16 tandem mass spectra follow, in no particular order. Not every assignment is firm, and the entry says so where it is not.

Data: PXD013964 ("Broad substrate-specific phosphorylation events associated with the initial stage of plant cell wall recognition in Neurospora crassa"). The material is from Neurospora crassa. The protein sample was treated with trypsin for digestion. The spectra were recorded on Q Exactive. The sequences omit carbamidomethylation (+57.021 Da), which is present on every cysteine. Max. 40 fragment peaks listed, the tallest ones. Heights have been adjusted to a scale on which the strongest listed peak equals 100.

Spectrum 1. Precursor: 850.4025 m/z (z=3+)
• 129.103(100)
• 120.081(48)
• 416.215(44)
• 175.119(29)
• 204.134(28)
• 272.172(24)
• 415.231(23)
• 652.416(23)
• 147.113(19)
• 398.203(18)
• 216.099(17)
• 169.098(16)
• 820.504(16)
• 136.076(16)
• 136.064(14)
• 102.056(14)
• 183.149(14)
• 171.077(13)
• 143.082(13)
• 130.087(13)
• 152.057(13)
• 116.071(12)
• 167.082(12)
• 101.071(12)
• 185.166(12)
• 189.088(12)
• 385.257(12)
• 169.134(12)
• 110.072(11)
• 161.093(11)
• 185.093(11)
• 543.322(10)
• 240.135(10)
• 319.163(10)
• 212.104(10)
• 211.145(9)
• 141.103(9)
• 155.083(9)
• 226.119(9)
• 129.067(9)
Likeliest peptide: unknown
Measured neutral mass: 2548.186 Da

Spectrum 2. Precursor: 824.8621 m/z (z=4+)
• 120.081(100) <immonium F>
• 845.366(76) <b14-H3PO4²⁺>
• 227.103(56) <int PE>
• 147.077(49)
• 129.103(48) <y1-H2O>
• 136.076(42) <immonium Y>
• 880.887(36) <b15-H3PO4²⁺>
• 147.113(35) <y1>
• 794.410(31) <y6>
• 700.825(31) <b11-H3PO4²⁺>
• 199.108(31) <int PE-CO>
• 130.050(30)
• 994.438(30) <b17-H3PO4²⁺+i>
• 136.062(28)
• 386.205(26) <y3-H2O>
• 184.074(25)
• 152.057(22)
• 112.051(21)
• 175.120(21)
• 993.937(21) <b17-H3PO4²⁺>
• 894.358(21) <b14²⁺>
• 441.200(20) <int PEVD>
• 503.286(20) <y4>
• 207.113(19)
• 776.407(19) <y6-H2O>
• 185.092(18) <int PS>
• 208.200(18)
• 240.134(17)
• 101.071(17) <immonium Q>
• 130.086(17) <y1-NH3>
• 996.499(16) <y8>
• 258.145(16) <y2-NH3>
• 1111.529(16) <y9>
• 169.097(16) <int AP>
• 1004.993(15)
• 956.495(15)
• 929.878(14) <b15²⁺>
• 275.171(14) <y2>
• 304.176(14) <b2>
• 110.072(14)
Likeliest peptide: RFS(ph)WERPSEQDSSDAPEVDTTYQVEQK as its M+2 isotope [0.55]; alternatively RFSWERPS(ph)EQDSSDAPEVDTTYQVEQK as its M+2 isotope [0.30]; alternatively none of these [0.15]
Too few site-determining ions to place the modification firmly.
Protein match: Uncharacterized protein (NCU01908, Q7SH98)
Protein's organism: Neurospora crassa
Measured neutral mass: 3295.419 Da (M+2 peak)

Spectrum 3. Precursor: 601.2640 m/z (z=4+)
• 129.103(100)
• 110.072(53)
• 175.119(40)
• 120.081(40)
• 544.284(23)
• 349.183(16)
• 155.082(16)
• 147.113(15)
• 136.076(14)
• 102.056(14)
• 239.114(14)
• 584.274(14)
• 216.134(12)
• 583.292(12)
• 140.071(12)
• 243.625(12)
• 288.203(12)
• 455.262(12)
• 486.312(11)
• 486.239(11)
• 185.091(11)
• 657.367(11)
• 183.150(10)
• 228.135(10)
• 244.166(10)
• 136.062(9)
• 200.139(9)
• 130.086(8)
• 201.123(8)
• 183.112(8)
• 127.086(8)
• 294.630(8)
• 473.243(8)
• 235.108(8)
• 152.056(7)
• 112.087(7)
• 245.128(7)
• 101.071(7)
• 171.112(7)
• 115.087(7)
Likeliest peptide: no reliable match
Measured neutral mass: 2401.027 Da

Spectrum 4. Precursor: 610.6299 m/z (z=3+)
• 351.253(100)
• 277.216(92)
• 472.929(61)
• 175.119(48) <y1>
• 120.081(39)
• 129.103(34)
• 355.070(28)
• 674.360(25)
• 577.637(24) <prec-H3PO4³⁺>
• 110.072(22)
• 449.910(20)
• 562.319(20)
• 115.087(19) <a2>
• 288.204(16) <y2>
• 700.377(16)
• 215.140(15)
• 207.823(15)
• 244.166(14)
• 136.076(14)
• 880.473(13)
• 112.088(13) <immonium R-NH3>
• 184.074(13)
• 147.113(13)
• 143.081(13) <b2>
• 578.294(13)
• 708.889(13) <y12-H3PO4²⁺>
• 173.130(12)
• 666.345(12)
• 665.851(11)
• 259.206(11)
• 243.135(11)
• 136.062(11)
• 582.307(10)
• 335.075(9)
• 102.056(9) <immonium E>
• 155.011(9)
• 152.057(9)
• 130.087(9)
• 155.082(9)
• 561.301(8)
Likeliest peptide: AAGDPS(ph)PERTERPPLR as its M+1 isotope [0.50]; alternatively AAGDPSPERT(ph)ERPPLR as its M+1 isotope [0.10]; alternatively none of these [0.40]
Too few site-determining ions to place the modification firmly.
Measured neutral mass: 1828.868 Da (M+1 peak)

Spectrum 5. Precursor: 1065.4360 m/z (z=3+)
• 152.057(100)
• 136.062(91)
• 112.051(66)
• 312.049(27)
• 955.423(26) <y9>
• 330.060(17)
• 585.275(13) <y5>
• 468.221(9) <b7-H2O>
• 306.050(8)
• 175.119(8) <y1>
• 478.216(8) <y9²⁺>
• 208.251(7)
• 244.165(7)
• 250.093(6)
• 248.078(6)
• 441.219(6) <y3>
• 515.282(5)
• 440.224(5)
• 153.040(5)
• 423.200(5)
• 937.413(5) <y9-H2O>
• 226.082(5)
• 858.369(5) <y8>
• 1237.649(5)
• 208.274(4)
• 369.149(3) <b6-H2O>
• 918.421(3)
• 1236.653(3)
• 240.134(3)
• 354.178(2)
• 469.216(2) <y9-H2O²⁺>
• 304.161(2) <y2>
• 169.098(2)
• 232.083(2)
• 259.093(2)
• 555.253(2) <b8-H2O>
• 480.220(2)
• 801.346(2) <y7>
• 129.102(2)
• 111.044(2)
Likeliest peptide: AGGGGSVSGSGVGGPGSAAGGGDGGGS(ph)NEPGSEGSHER as its M+2 isotope [0.20]; alternatively AGGGGS(ph)VSGSGVGGPGSAAGGGDGGGSNEPGSEGSHER as its M+2 isotope [0.10]; alternatively AGGGGSVSGSGVGGPGS(ph)AAGGGDGGGSNEPGSEGSHER as its M+2 isotope [0.10]; alternatively AGGGGSVSGS(ph)GVGGPGSAAGGGDGGGSNEPGSEGSHER as its M+2 isotope [0.10]; alternatively none of these [0.50]
Too few site-determining ions to place the modification firmly.
Measured neutral mass: 3193.286 Da (M+2 peak)

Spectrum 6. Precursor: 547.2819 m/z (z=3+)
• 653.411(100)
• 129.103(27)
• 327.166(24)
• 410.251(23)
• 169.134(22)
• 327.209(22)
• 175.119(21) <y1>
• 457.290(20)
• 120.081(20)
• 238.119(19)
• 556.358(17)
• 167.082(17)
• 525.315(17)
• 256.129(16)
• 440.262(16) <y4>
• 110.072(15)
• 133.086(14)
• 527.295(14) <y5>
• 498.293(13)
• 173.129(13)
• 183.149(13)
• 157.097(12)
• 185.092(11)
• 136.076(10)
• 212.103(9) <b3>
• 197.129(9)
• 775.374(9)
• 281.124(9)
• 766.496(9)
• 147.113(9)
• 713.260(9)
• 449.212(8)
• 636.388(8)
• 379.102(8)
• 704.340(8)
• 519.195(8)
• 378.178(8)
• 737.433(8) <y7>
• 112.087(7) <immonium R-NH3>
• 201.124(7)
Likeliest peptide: PGGARSPIS(ph)PISPPAR [0.60]; alternatively PGGARS(ph)PISPISPPAR [0.20]; alternatively none of these [0.20]
Too few site-determining ions to place the modification firmly.
Measured neutral mass: 1638.824 Da

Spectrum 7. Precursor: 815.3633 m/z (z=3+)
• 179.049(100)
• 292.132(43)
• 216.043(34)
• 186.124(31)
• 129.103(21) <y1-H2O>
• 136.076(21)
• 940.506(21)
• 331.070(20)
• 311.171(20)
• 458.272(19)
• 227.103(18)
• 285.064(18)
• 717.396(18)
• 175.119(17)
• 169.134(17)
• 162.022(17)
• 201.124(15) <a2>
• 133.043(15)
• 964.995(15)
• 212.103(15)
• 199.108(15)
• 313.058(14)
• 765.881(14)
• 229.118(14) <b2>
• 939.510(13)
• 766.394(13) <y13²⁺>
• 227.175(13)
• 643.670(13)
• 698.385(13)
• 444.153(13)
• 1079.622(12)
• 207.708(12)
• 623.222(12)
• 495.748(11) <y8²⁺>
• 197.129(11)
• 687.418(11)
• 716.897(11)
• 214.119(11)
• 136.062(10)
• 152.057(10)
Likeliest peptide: EVESS(ph)WNAVLEEKQDNWTAK as its M+1 isotope [0.20]; alternatively EVES(ph)SWNAVLEEKQDNWTAK as its M+1 isotope [0.20]; alternatively none of these [0.60]
Too few site-determining ions to place the modification firmly.
Measured neutral mass: 2443.068 Da (M+1 peak)

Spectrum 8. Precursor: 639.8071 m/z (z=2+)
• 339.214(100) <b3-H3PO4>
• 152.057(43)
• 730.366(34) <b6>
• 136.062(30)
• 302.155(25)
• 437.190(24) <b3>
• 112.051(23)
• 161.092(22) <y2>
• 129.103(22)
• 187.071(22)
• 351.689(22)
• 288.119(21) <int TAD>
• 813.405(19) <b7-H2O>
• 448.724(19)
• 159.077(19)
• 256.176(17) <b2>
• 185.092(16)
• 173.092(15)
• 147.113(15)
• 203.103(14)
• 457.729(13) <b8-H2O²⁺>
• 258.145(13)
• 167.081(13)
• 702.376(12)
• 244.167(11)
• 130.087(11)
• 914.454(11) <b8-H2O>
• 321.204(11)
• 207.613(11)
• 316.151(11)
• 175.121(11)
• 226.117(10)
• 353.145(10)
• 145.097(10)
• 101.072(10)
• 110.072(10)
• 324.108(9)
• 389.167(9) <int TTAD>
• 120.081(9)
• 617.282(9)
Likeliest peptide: RVT(ph)PPVTTADAA [0.70]; alternatively none of these [0.30]
Measured neutral mass: 1277.600 Da

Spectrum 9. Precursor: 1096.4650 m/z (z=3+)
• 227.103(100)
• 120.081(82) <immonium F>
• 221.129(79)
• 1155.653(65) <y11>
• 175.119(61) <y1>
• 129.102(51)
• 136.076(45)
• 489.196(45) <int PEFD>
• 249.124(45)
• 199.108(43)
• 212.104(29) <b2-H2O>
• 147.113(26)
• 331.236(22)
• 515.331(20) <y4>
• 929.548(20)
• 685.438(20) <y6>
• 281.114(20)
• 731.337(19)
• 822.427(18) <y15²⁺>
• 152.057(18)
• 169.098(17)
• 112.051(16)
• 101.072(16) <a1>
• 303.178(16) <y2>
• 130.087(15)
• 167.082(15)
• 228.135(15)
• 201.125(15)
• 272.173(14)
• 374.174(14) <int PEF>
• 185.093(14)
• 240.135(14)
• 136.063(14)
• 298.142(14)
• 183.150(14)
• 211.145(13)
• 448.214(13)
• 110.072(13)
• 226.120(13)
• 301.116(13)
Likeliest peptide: QTTM(ox)MS(ph)NAS(ph)DDTAIPEFDPNSTAGILVQR as its M+1 isotope [0.10]; alternatively QTT(ph)M(ox)MS(ph)NASDDTAIPEFDPNSTAGILVQR as its M+1 isotope [0.05]; alternatively QT(ph)TM(ox)MS(ph)NASDDTAIPEFDPNSTAGILVQR as its M+1 isotope [0.05]; alternatively QTT(ph)M(ox)MSNAS(ph)DDTAIPEFDPNSTAGILVQR as its M+1 isotope [0.05]; alternatively none of these [0.75]
Too few site-determining ions to place the modification firmly.
Measured neutral mass: 3286.373 Da (M+1 peak)

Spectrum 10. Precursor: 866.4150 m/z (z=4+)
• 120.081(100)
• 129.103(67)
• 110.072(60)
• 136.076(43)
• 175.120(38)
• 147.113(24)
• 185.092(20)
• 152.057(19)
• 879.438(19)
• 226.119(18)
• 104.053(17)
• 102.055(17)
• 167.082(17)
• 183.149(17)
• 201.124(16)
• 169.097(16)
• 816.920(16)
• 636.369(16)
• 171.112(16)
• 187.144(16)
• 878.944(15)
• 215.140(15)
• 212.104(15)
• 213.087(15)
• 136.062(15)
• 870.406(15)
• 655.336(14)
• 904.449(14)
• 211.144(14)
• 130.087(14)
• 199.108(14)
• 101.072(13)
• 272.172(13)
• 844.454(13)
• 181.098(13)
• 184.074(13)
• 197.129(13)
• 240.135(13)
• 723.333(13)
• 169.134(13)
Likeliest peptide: no confident match
Measured neutral mass: 3461.631 Da

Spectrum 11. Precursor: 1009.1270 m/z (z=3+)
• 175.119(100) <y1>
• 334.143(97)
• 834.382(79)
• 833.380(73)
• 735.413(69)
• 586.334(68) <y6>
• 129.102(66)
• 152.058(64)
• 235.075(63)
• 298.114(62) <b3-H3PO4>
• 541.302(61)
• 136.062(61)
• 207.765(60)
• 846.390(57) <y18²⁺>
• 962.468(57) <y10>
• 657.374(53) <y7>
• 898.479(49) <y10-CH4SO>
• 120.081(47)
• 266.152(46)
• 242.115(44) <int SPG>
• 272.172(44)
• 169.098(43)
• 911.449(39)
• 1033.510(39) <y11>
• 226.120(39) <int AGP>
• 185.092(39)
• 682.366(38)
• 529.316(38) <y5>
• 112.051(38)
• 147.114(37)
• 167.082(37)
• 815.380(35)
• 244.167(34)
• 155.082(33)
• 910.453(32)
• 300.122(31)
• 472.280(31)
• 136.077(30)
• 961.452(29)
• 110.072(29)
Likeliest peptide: NNS(ph)ITGLIQQPSPGSSSDQASAM(ox)AGPSAVR as its M+1 isotope [0.50]; alternatively NNSIT(ph)GLIQQPSPGSSSDQASAM(ox)AGPSAVR as its M+1 isotope [0.20]; alternatively NNSITGLIQQPS(ph)PGSSSDQASAM(ox)AGPSAVR as its M+1 isotope [0.15]; alternatively none of these [0.15]
Too few site-determining ions to place the modification firmly.
Measured neutral mass: 3024.359 Da (M+1 peak)

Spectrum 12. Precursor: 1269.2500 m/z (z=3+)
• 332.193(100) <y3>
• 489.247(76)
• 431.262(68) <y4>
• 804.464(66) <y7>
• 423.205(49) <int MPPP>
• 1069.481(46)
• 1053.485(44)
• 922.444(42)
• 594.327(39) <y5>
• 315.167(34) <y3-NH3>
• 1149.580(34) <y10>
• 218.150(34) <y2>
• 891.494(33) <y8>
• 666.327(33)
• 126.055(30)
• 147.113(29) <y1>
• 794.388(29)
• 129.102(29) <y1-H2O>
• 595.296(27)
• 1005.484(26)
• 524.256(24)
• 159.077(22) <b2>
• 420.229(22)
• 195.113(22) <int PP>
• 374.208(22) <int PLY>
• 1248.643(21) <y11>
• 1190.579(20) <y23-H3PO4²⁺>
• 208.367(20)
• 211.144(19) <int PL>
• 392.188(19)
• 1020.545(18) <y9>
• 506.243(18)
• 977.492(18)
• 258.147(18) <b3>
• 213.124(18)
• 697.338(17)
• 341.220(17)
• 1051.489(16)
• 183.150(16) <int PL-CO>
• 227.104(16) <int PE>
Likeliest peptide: SAVPPPM(ox)TAAQQMPPPQS(ph)PEMASGAVEESPLYVNAK as its M+2 isotope [0.30]; alternatively SAVPPPMTAAQQM(ox)PPPQS(ph)PEMASGAVEESPLYVNAK as its M+2 isotope [0.25]; alternatively SAVPPPMTAAQQM(ox)PPPQSPEMAS(ph)GAVEESPLYVNAK as its M+2 isotope [0.25]; alternatively none of these [0.20]
Too few site-determining ions to place the modification firmly.
Measured neutral mass: 3804.728 Da (M+2 peak)

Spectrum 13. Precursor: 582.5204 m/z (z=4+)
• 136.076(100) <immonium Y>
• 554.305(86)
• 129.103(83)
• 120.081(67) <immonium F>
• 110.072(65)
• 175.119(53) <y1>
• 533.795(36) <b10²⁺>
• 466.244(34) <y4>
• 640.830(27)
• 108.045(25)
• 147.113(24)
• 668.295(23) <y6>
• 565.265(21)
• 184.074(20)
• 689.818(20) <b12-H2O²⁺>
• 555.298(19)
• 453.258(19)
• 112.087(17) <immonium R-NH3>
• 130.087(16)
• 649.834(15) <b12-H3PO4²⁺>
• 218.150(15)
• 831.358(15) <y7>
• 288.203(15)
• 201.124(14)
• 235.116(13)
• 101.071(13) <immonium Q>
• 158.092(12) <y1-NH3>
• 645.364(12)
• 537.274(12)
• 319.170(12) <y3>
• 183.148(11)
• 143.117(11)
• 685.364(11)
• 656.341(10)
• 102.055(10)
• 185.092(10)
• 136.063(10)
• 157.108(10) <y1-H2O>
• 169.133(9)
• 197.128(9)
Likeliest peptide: RSSVPRPQSAYS(ph)VYSDFGSR as its M+1 isotope [0.45]; alternatively RSSVPRPQS(ph)AYSVYSDFGSR as its M+1 isotope [0.15]; alternatively RSS(ph)VPRPQSAYSVYSDFGSR as its M+1 isotope [0.10]; alternatively RS(ph)SVPRPQSAYSVYSDFGSR as its M+1 isotope [0.10]; alternatively none of these [0.20]
Too few site-determining ions to place the modification firmly.
Protein match: Chitin synthase activator (NCU09322, V5IRJ9)
Protein's organism: Neurospora crassa
Measured neutral mass: 2326.052 Da (M+1 peak)

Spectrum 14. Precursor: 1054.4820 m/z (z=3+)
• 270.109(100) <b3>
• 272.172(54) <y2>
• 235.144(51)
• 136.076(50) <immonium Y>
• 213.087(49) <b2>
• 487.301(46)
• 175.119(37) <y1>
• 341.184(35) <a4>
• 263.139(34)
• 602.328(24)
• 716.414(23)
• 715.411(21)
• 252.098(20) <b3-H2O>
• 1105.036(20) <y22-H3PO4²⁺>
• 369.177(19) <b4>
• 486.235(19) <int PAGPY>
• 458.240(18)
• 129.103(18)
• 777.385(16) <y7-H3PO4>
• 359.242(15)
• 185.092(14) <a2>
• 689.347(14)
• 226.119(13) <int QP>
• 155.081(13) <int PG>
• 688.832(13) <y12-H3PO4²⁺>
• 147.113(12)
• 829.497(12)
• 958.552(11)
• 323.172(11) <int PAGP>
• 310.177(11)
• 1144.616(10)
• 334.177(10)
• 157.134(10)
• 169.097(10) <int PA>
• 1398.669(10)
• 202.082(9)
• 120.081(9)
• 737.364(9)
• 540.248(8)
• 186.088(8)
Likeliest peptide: DPGVPAGPYPPGPPSGVSGPPYNQPMHAS(ph)PR as its M+1 isotope [0.90]
Monoisotopic mass: 3159.4274 Da
Protein match: Histone deacetylation protein Rxt3 (NCU08417, V5INS1)
Protein's organism: Neurospora crassa
Measured neutral mass: 3160.424 Da (M+1 peak)

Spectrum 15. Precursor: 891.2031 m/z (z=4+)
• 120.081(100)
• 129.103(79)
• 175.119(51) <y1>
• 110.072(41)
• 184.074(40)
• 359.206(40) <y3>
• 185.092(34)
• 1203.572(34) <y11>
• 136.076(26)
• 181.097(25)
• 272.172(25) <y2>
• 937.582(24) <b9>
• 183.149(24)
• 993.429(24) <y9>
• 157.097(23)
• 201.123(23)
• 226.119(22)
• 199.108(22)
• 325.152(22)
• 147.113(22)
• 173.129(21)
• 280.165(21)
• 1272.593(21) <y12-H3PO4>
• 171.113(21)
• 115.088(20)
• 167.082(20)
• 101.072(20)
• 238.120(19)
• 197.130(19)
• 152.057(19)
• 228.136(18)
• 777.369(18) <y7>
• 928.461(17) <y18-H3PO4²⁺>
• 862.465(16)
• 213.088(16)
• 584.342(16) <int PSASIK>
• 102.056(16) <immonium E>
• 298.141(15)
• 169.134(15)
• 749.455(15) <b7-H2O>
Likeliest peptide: KIELPVSVAPSPTVSTPSASIKS(ph)PISEAMTDSPR as its M+2 isotope [0.75]; alternatively none of these [0.25]
Measured neutral mass: 3560.783 Da (M+2 peak)

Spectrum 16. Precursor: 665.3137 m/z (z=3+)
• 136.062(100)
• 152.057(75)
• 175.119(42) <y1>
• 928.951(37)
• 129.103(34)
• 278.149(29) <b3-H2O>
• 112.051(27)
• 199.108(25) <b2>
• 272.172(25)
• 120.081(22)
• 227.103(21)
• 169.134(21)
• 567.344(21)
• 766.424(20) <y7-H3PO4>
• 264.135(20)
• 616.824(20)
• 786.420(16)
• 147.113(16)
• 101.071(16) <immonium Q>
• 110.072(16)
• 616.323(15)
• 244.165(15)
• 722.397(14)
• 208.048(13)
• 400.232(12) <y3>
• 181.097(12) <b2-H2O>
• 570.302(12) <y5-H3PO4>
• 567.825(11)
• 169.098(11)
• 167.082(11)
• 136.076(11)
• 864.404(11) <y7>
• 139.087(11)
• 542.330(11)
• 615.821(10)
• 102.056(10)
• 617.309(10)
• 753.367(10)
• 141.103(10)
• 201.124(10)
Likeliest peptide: TPPPQSLT(ph)VQPVTS(ph)PQR as its M+1 isotope [0.40]; alternatively TPPPQS(ph)LTVQPVTS(ph)PQR as its M+1 isotope [0.25]; alternatively T(ph)PPPQSLTVQPVTS(ph)PQR as its M+1 isotope [0.10]; alternatively TPPPQSLT(ph)VQPVT(ph)SPQR as its M+1 isotope [0.05]; alternatively none of these [0.20]
Too few site-determining ions to place the modification firmly.
Measured neutral mass: 1992.919 Da (M+1 peak)